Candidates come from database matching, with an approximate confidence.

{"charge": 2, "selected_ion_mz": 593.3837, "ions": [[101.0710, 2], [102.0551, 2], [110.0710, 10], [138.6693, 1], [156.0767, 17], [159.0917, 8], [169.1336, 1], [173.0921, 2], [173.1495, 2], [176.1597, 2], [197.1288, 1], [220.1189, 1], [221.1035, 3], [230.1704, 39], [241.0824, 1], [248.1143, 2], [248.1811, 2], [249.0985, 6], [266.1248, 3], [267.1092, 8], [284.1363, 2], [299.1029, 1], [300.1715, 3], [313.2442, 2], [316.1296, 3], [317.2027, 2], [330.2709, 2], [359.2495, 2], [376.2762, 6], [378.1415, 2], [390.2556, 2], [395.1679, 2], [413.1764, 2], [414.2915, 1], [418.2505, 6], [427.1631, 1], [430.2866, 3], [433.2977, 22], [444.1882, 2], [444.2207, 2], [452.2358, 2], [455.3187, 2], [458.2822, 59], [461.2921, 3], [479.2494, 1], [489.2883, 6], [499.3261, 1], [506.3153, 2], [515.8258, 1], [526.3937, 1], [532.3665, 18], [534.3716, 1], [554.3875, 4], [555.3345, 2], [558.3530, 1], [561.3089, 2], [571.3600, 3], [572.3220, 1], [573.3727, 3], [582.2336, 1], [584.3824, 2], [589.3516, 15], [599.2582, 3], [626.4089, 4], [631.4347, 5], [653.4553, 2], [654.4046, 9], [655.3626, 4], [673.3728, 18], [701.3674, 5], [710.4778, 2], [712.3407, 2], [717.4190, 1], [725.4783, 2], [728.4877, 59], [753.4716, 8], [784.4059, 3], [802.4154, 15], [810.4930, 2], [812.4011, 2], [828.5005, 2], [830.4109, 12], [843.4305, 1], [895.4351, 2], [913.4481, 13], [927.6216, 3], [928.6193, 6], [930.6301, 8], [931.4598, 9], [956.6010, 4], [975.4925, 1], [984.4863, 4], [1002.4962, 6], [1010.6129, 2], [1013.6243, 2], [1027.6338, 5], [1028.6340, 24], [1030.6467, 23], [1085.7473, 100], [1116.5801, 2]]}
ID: [TMT6plex]-EVPVVGK[TMT6plex]
Probability: 65%
Neutral mass: 1184.753 Da
Labelled peaks:
ion	m/z
y_5	728.49
b_2	458.28
tag ion	230.17
y_2	433.30
y_3	532.37
b_4	654.40
b_5	753.47
y_1	376.28
y_4	631.43
a_4	626.41
a_2	430.29
b_3	555.33
p-H2O 2+	584.38
a_5	725.48
b_6	810.49
y_1-NH3	359.25
imm. E	102.06

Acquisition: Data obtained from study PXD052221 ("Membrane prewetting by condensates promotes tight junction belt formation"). The sample was prepared from Canis lupus familiaris. Time-resolved APEX2 proximity proteomics of ZO-1 in MDCK-II cells after a calcium switch, to follow how tight junction composition changes during belt assembly. Samples are compared with the calcium-depleted state (time zero) using TMT10plex labelling. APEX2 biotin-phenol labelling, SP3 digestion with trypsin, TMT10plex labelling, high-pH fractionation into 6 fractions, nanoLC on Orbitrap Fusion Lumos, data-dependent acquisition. Sample conditions: strain: MDCK-II. The protease here was trypsin. Measurements were performed with Orbitrap Fusion Lumos as the instrument.